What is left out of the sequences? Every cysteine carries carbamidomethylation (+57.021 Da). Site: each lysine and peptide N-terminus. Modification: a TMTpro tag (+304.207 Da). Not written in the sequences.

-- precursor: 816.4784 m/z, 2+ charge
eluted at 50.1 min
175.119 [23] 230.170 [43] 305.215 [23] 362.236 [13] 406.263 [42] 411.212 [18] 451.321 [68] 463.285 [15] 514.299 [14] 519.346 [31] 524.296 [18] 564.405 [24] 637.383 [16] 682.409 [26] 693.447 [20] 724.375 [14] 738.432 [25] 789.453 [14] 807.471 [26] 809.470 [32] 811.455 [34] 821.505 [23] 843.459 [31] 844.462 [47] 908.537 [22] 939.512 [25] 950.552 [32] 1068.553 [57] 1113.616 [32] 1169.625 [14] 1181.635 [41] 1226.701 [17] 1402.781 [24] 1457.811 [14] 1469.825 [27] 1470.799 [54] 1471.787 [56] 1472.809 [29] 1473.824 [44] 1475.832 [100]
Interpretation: TIYEQELK, confident, 99%
Mods: only the fixed ones | Monoisotopic mass: 1630.9427 Da | Error: -0.3 ppm | Explained intensity: 43% | Bond coverage: 7 of 7 | Neutral mass: 1630.942 Da
What each peak is:
  305.215 cleaved tag
  406.263 b1
  451.321 y1
  519.346 b2
  564.405 y2
  682.409 b3
  693.447 y3
  807.471 prec-H2O++
  811.455 b4
  821.505 y4
  939.512 b5
  950.552 y5
  1068.553 b6
  1113.616 y6
  1181.635 b7
  1226.701 y7

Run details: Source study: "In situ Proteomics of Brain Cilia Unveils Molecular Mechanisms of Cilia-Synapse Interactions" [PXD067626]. The specimen is from Mus musculus. The sample: extract: streptavidin-enriched biotinylated proteins; fraction: fraction 5. Protein cleavage by trypsin. The method of fragmentation was HCD.